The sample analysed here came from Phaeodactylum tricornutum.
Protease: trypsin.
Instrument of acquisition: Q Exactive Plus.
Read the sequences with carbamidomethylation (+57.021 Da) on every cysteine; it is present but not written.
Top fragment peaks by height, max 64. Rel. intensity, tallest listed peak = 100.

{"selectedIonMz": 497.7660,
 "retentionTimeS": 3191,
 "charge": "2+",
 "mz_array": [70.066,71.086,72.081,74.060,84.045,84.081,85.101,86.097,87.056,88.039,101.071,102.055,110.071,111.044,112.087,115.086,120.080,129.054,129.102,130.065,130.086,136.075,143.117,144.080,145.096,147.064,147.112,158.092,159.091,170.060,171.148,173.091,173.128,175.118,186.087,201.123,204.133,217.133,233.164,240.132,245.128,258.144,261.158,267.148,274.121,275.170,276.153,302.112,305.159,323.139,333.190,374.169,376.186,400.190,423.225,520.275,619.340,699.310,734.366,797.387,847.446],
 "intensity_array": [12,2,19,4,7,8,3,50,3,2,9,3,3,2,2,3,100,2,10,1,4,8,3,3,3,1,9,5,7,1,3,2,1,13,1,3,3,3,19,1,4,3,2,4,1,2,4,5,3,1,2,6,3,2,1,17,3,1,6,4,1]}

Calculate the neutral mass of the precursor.
Evaluating 2 × (m/z − 1.00728) gives 993.517 Da.

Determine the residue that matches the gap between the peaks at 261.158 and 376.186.
The residue matching the gap of 115.028 is aspartate (D), residue mass 115.027.

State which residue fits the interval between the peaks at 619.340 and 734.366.
Observed difference: 115.026. Matching residue: aspartate (D). Residue mass: 115.027.

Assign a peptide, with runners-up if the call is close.
FLDVPFEK
Estimated probability: 99%

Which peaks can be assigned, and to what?
imm P	70.066
imm V	72.081
imm E-H2O	84.045
imm K-NH3	84.081
imm L/I	86.097
imm D	88.039
imm E	102.055
imm F	120.080
y1-H2O	129.102
y1-NH3	130.086
y1	147.112
int. PF-CO	217.133
a2	233.164
int. PF	245.128
y2-H2O	258.144
b2	261.158
y2	276.153
int. PFE	374.169
b3	376.186
y3	423.225
y4	520.275
y5	619.340
y6	734.366
y7	847.446

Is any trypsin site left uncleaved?
No missed cleavages.